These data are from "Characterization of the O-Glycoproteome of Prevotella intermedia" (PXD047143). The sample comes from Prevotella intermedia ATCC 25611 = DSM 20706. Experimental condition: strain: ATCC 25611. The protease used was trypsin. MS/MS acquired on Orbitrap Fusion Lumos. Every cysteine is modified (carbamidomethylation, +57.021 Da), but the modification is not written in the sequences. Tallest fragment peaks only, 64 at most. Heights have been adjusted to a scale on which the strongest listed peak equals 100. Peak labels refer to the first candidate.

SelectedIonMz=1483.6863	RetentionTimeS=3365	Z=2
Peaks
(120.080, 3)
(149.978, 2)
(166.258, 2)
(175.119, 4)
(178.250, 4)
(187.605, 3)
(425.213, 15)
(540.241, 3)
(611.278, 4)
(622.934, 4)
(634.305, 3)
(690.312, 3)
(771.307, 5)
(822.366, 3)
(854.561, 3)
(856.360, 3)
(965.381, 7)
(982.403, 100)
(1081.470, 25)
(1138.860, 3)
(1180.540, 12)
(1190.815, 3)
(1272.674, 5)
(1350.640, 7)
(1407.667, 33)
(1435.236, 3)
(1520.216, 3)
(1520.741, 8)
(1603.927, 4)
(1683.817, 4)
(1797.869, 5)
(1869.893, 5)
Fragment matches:
175.119	y1
425.213	y3
540.241	y4
611.278	y5
771.307	y6
982.403	y8
1081.470	y9
1180.540	y10
1350.640	y12
1407.667	y13
1520.741	y14
1683.817	y15
1797.869	y16
965.381	y8-NH3
690.312	b7-H2O
120.080	immonium F
Match: GTSEFSVFNEANYIGGIVVPNCADYSR
Probability correct: 0.99
Monoisotopic mass: 2965.3552 Da; Backbone bonds with an ion: 13 of 26; From protein: Aspartate--tRNA ligase (aspS, A0A2D3NFK7); Species: Prevotella intermedia; Measured neutral mass: 2965.358 Da; Order taken from the database: G1-A11, G16-I17, P20-N21, Y25-S26